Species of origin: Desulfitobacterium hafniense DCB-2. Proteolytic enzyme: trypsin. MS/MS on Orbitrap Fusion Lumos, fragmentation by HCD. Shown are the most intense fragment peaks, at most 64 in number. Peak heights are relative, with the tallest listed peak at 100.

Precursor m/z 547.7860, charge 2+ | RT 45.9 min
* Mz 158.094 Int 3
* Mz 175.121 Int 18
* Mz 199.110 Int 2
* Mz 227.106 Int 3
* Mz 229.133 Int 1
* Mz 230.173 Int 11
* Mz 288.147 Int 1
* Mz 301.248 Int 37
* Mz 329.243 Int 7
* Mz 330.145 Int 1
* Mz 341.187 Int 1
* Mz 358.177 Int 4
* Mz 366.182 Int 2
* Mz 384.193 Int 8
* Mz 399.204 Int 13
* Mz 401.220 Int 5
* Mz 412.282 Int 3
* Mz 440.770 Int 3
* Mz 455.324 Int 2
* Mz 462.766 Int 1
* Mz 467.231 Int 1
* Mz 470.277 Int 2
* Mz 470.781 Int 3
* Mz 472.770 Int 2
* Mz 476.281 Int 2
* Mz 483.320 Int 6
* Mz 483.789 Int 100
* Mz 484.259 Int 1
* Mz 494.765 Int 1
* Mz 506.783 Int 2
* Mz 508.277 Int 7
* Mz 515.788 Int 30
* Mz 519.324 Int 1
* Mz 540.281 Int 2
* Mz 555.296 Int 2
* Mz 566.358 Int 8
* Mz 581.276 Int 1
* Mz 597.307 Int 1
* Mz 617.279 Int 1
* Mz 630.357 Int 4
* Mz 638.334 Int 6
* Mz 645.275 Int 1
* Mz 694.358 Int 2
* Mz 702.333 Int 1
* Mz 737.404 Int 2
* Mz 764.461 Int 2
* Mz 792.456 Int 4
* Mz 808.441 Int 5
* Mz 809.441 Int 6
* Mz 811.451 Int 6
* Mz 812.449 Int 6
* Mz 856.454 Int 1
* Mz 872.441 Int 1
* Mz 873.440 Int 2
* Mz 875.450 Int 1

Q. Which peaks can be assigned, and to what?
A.
y1: 175.121
y3: 401.220
b1: 329.243
b2: 476.281
b4: 694.358
y1-NH3: 158.094
y3-NH3: 384.193
y4-CH4SO: 484.259
y5-CH4SO: 555.296
y6-CH4SO: 702.333
b2-CH4SO: 412.282
b3-CH4SO: 483.320
b4-CH4SO: 630.357
b6-CH4SO: 856.454
a1: 301.248
a3: 519.324
prec-CH4SO++: 515.788
cleaved tag: 230.173

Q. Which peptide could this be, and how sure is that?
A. {"[+229.1629]-VM[+15.9949]AM[+15.9949]PER": "98%"}